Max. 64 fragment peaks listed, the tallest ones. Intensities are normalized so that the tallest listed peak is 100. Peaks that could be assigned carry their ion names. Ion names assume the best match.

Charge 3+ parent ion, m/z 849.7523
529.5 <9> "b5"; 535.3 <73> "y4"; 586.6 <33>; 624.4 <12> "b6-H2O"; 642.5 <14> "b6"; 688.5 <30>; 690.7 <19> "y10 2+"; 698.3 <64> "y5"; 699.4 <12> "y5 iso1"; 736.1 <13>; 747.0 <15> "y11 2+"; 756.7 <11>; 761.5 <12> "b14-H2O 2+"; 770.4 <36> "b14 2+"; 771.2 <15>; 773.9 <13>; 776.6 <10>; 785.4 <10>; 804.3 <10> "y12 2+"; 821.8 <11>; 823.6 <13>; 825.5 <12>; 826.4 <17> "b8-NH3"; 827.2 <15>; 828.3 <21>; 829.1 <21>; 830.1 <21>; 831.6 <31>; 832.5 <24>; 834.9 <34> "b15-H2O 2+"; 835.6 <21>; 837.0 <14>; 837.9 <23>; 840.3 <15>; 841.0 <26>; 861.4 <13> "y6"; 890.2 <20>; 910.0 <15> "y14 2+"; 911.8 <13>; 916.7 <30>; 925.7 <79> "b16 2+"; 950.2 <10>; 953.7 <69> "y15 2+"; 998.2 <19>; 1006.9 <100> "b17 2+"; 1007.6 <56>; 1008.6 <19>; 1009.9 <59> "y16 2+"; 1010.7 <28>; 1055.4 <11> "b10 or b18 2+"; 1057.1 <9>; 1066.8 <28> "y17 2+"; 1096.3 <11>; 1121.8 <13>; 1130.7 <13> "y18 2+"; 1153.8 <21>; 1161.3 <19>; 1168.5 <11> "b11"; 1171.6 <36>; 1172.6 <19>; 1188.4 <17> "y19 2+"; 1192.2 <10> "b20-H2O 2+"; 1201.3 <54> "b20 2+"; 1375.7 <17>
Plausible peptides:
1) TADQLLSNPDIKDQFYYPYQK, firm
PTMs: none
Molecular formula: C117H171N27O37
Monoisotopic mass: 2546.2329 Da
Mass error: +0.8 ppm
Share of listed intensity explained: 52%
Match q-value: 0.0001
Order taken from the database: T1-A2, N8-P9, K12-Q14, P18-Q20

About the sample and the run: Species listed for the study: Bathymodiolus thermophilus and Bathymodiolus azoricus. Recorded for this sample: material: gill tissue. Enzymatic digestion was performed using trypsin. Expect fragment mass errors of up to 0.5 m/z.